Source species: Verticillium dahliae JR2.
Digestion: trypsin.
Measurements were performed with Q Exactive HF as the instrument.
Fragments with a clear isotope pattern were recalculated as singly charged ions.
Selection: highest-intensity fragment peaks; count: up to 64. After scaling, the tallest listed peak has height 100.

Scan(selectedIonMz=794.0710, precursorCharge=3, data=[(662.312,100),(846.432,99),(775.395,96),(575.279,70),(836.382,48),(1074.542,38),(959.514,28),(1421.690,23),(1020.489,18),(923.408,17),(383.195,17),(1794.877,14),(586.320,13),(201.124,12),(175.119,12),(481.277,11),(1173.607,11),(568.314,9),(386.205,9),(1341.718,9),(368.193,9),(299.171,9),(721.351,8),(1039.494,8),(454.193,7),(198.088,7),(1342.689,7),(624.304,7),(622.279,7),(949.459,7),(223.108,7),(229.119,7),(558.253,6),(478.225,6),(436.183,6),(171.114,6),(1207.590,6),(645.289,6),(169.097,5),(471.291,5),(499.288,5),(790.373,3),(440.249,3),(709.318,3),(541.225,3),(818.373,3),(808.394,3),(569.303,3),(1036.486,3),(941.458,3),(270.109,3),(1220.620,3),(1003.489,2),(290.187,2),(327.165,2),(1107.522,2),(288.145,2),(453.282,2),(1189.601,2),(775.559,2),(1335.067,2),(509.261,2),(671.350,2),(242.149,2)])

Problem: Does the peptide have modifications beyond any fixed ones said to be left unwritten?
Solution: None.

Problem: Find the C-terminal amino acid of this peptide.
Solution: It is arginine (R).

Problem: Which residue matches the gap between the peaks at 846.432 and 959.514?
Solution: Difference 113.082, in line with leucine or isoleucine (L/I) (residue mass 113.084).

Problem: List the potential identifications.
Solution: GLQSLSPDGPSPAVDIAISPSSER
Conf.: 0.99

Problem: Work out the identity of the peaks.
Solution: 169.097 is int PA | 171.114 is b2 | 175.119 is y1 | 201.124 is int SL | 229.119 is int DI | 242.149 is int LQ | 270.109 is int PDG | 288.145 is y5^2+ | 299.171 is b3 | 368.193 is b4-H2O | 383.195 is int PAVD | 386.205 is b4 | 454.193 is int PDGPS | 471.291 is a5 | 478.225 is y4 | 481.277 is b5-H2O | 499.288 is b5 | 558.253 is y5-NH3 | 568.314 is b6-H2O | 575.279 is y5 | 586.320 is b6 | 645.289 is y6-NH3 | 662.312 is y6 | 671.350 is y13^2+ | 775.395 is y7 | 846.432 is y8 | 941.458 is y19^2+ | 959.514 is y9 | 1039.494 is b11 | 1074.542 is y10 | 1173.607 is y11 | 1189.601 is b13-H2O | 1207.590 is b13 | 1341.718 is y13 | 1421.690 is b15 | 1794.877 is y18

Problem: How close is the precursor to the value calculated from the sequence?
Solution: The error is -0.3 ppm, given a calculated m/z of 794.0712.

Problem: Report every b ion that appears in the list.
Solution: b2, b3, b4, b5, b6, b11, b13 and b15.

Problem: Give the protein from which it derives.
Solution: Aconitate hydratase, mitochondrial (BJF96_g2573, A0A2J8ELW4), residues 577 to 600.

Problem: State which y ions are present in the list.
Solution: y1, y4, y5, y6, y7, y8, y9, y10, y11, y13, y18 and y19.